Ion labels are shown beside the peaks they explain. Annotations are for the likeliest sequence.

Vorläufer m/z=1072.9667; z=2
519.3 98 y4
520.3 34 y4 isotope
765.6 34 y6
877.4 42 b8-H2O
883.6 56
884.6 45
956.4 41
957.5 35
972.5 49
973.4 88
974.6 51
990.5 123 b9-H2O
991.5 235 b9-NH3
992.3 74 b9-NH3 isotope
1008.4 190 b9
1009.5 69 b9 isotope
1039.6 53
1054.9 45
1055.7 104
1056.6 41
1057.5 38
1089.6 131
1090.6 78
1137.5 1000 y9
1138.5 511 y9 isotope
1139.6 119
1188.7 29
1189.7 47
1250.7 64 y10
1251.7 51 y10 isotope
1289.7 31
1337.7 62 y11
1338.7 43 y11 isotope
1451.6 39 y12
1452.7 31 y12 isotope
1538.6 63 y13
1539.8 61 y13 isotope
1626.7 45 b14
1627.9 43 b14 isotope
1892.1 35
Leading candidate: SEDFQSNSLPC[Carbamidomethyl]DFVAWDK - 90%
Modified residues: carbamidomethylation on C11; Calculated monoisotopic mass: 2143.9157 Da; Bond coverage: 7 of 17; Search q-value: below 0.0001; Residues the ladder does not order: S1-Q5, P10-D12, F13-V14, A15-K18

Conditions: Biological source: Magallana gigas. Conditions of this sample: material: gill mitochondria; extract: phosphoprotein-enriched mitochondrial proteins. Proteins were cut into peptides with trypsin. MS2 resolution: low (0.5 m/z tolerance).